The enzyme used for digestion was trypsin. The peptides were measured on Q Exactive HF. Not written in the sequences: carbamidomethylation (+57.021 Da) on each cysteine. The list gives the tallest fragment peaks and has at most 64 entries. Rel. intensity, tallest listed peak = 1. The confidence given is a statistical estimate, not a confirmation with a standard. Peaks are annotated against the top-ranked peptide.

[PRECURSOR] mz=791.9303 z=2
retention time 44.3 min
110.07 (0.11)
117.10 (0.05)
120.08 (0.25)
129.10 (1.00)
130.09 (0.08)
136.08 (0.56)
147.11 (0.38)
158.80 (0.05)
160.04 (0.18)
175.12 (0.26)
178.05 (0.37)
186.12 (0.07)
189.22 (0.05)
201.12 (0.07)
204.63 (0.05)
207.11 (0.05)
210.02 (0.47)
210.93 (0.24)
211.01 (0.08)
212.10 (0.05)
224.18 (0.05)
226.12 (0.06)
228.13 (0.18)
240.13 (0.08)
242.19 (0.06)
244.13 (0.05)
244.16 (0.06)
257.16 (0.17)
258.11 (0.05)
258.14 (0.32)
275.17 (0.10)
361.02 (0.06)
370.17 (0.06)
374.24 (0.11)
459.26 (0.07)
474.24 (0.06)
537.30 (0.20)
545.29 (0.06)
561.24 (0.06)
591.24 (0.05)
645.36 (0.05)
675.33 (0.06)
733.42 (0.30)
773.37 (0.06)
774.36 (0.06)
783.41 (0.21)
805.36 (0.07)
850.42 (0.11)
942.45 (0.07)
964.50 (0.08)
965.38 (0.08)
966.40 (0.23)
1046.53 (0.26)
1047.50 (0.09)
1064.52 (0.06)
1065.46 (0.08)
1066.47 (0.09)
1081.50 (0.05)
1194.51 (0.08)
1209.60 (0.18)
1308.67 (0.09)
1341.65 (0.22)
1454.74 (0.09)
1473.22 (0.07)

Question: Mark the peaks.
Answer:
147.11  y1 +K
275.17  y2 +Q
374.24  y3 +V
537.30  y4 +Y
733.42  y6 +PV
1341.65  y12
1454.74  y13 +L
242.19  b2 +KL
850.42  b8
474.24  b9²⁺ +P
1046.53  b10 +V
1209.60  b11 +Y
1308.67  b12 +V
129.10  y1-H2O
130.09  y1-NH3
257.16  y2-H2O
258.14  y2-NH3
224.18  b2-H2O
783.41  precursor-NH3²⁺
201.12  int. LS
228.13  int. VQ
459.26  int. PVYV
120.08  imm F
136.08  imm Y

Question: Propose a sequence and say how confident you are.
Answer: KLSGTESFPVYVQK
P(correct): 99%

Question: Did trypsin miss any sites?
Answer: Yes, 1; the enzyme did not cut after K1.